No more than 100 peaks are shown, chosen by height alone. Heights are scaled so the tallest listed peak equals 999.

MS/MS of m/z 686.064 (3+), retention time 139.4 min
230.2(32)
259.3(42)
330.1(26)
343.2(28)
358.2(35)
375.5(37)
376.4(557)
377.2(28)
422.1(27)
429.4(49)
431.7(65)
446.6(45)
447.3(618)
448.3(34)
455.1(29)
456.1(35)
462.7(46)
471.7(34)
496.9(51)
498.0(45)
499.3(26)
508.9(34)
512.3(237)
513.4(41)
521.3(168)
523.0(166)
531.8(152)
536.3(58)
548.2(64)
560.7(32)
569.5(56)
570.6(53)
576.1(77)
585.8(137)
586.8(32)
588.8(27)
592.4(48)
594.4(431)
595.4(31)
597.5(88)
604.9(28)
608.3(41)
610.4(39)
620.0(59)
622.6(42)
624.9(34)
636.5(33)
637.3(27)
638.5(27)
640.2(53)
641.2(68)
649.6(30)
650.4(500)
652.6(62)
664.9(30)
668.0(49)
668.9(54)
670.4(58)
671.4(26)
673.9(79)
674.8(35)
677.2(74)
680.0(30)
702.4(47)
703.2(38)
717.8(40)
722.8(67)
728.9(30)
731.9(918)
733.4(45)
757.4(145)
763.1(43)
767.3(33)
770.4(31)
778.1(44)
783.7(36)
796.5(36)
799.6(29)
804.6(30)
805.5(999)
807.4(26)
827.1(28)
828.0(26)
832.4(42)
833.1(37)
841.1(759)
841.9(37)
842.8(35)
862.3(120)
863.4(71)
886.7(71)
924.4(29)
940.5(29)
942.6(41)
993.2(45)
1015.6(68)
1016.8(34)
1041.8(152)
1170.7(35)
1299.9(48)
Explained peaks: {"376.4": "y1", "447.3": "y2", "594.4": "y3", "757.4": "y4", "1015.6": "y6", "343.2": "b1", "569.5": "b3", "770.4": "b5", "942.6": "b7", "1041.8": "b8", "521.3": "b8 2+", "1170.7": "b9", "585.8": "b9 2+", "650.4": "b10 2+", "731.9": "b11 2+", "805.5": "b12 2+", "841.1": "b13 2+", "512.3": "b8-H2O 2+", "377.2": "y1 M+1", "448.3": "y2 M+1", "595.4": "y3 M+1"}
Top candidate: (tmt)-IIISNATVEEYFAK(tmt)
Probability correct: 99%
PTMs: a TMT 6/10/11-plex tag on the N-terminus and a TMT 6/10/11-plex tag on K14; Calculated monoisotopic mass: 2055.1658 Da; Explained intensity: 62%; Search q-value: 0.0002; Species: Paratrimastix pyriformis

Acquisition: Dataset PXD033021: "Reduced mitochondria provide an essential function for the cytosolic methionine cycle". Taxonomy: Paratrimastix pyriformis. Sample details: material: cells; tmt channels: differential centrifugation subcellular fractions (LOPIT). Proteolysis was carried out with trypsin. Spectra from Orbitrap Fusion, fragmentation method CID. Fragments were measured at unit resolution, so match them within 0.5 m/z.